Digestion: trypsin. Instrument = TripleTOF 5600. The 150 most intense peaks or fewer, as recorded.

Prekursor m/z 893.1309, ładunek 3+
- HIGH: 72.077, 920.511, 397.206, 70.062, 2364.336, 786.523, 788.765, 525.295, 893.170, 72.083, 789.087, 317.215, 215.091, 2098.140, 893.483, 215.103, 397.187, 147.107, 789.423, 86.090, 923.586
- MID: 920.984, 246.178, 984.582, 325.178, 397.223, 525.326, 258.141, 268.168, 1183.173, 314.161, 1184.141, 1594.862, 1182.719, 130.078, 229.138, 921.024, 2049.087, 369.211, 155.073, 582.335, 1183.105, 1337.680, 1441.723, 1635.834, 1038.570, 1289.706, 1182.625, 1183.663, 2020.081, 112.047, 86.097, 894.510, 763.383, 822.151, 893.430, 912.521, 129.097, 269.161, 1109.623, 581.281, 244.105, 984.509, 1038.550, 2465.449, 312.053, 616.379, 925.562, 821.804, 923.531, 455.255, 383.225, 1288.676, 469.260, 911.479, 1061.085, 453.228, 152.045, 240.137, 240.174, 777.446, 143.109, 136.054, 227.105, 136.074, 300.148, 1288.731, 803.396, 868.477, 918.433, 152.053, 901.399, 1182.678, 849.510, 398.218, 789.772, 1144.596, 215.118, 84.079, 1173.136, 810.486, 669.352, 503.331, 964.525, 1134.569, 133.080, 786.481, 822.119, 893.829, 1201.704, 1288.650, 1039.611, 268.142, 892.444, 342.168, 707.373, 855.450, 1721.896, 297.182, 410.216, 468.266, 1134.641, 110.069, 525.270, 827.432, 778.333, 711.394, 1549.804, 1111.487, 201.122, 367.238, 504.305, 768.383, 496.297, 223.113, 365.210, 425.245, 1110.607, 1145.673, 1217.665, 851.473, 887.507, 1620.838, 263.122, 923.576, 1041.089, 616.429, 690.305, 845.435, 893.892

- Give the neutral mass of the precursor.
  That works out to 2676.371 Da: (m/z − 1.00728) × 3.

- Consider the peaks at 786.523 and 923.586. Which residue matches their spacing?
  For a gap of 137.063, the match is histidine (H), with residue mass 137.059.

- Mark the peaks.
  y1	147.107
y2	246.178
y3	317.215
y5	503.331
y6	616.379
y8	786.523
y9	923.586
y10	1038.570
y11	1201.704
y12	1288.676
y17²⁺	920.511
y18²⁺	984.582
y22	2364.336
y22²⁺	1182.625
y22³⁺	788.765
y23³⁺	821.804
y24²⁺	1289.706
b2	215.103
b3	314.161
b9²⁺	468.266
b10²⁺	525.295
y17-H2O²⁺	911.479
b11-H2O	1144.596
parent-NH3³⁺	887.507
parent³⁺	893.170
internal-SVA-H2O	240.137
internal-SVA	258.141
internal-PGI	268.168
internal-VPGI	367.238
internal-PGIE	397.206
imm. V	72.083
imm. K-NH3	84.079
imm. L/I	86.097
imm. H	110.069
imm. Y	136.074
y22³⁺ 13C	789.087
y22³⁺ 13C2	789.423
y23³⁺ 13C	822.151
y17²⁺ 13C	921.024

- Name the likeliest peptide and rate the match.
  VDVPGIEKPNINLSYDHGILSVAVK
How sure: high